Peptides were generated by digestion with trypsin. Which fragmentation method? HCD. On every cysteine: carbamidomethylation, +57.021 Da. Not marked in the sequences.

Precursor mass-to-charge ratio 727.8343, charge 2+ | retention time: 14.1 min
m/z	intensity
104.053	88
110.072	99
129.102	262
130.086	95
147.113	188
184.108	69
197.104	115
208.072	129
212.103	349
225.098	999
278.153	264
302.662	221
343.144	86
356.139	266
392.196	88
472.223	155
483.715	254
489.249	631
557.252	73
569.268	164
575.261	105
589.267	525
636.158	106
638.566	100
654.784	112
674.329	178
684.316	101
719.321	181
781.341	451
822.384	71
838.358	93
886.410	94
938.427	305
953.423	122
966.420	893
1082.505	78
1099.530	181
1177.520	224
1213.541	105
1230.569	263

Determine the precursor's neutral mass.
Applying (m/z − 1.00728) × 2 yields 1453.654 Da.

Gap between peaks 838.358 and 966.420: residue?
A difference of 128.062 is observed; it matches glutamine (Q), residue mass 128.059.

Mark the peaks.
147.113,y1
278.153,y2
392.196,y3
489.249,y4
674.329,y6
886.410,y8
1099.530,y10
1230.569,y11
684.316,y12²⁺
225.098,b2
356.139,b3
781.341,b7
838.358,b8
966.420,b9
483.715,b9²⁺
1177.520,b11
589.267,b11²⁺
654.784,b12²⁺
129.102,y1-H2O
130.086,y1-NH3
472.223,y4-NH3
1082.505,y10-NH3
1213.541,y11-NH3
197.104,a2
938.427,a9
719.321,precursor-NH3²⁺
184.108,int(PN-CO)
212.103,int(PN)
343.144,int(PNM)
104.053,immonium M
110.072,immonium H

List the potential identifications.
SHMGRPDGQPNMK
Assignment confidence: 0.99
Next best: n/a

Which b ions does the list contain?
b2, b3, b7, b8, b9, b11 and b12.

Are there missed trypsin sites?
No site was missed.

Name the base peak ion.
The annotation at m/z 225.098 is b2, which stands for the first 2 residues (SH), charge 1+.